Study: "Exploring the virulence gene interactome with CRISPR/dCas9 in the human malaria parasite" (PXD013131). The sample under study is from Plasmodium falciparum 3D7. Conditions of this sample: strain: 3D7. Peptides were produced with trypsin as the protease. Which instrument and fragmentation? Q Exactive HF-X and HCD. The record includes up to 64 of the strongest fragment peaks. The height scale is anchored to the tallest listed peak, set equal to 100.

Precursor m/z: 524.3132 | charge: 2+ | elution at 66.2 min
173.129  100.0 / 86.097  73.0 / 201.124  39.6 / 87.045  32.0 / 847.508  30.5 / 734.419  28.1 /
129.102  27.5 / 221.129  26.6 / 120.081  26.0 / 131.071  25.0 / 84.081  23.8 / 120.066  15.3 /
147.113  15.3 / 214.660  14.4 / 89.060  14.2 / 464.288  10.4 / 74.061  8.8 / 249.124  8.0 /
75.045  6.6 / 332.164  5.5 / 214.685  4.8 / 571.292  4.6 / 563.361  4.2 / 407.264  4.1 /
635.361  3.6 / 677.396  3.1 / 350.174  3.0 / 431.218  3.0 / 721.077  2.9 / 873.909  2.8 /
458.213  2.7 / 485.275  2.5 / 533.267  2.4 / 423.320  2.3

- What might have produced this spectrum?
  SLLGNVGFIK, probability 99%

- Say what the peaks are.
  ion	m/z
immonium K-NH3	84.081
immonium L/I	86.097
immonium F	120.081
y1-H2O	129.102
y1	147.113
a2	173.129
b2	201.124
y3	407.264
y4	464.288
b5	485.275
y5	563.361
y6	677.396
y7	734.419
y8	847.508

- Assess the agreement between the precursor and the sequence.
  m/z (calc) = 524.3135; error = -0.6 ppm.

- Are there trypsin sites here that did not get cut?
  Missed sites: 0.